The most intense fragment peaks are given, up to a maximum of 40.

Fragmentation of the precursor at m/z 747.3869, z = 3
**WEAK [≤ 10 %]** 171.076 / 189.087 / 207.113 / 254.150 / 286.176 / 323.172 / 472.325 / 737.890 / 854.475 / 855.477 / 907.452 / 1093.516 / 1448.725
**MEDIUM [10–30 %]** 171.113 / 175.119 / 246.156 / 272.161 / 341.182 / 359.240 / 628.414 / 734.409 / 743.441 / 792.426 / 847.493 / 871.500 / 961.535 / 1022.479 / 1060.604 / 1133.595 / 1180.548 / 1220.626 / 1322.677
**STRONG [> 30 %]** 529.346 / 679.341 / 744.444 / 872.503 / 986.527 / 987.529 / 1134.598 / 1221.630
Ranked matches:
  KISEYLIGGVSADDLPSSFGGK - 90%
Formula: C100H158N24O34; Calculated monoisotopic mass: 2239.1372 Da; Explained intensity: 21%; Cleavages seen: 9 of 21; Measured neutral mass: 2239.139 Da
Annotation: 679.341 y7+ | 734.409 b6+ | 792.426 y8+ | 847.493 b7+ | 907.452 y9+ | 961.535 b9+ | 1022.479 y10+ | 1060.604 b10+ | 1093.516 y11+ | 1180.548 y12+ | 1448.725 b14+
Likely interfering peptide: GLTSFDQDVGLLAR (2+), giving 171.113 b2+ | 175.119 y1+ | 246.156 y2+ | 272.161 b3+ | 359.240 y3+ | 472.325 y4+ | 529.346 y5+ | 628.414 y6+ | 743.441 y7+ | 871.500 y8+ | 986.527 y9+ | 1133.595 y10+ | 1220.626 y11+

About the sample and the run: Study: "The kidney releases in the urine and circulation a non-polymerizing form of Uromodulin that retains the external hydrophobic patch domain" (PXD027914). Recorded for this sample: organism: Homo sapiens; method: Orbitrap Fusion Lumos, trypsin digest, EThcD. Proteins were proteolysed with trypsin. Peptide fragmentation: HCD.